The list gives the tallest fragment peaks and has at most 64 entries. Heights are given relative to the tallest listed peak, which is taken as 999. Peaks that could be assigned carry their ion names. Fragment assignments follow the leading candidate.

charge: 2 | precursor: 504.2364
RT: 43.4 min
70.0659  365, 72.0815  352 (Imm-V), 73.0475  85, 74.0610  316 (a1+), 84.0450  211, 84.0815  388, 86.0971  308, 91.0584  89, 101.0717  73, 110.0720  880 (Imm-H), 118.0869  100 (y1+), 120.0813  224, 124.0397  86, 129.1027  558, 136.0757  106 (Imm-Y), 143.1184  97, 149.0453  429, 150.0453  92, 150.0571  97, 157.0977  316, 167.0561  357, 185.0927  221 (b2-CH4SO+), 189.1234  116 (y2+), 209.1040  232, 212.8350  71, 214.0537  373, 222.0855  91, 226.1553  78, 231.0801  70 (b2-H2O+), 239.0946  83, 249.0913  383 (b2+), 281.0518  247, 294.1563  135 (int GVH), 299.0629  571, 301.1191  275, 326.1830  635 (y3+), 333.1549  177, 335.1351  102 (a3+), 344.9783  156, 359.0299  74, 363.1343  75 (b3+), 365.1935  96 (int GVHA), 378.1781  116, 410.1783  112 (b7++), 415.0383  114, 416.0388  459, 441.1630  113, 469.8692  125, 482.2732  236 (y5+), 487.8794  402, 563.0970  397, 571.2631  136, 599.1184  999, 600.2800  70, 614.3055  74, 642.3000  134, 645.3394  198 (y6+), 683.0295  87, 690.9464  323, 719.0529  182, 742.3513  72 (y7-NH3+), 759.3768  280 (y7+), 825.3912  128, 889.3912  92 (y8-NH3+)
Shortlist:
1. TM(+15.99)NYGVHAV (prob. 99%)
Modified residues: oxidation on M2
Calculated monoisotopic mass: 1006.4542 Da
Error: +4.0 ppm
Intensity explained: 31%
Bonds covered: 6 of 8
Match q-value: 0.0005
Protein: Very long chain fatty acid elongase 6 (ELOVL6, Q9H5J4)
Residues whose order the peaks leave open: T1-M2, G5-V6

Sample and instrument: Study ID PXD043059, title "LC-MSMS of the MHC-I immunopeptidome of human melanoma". The biological material was derived from Homo sapiens. Sample details: extract: MHC class I immunoprecipitated peptides. The spectra come from peptides that were not subjected to protease digestion. The instrument used was orbitrap.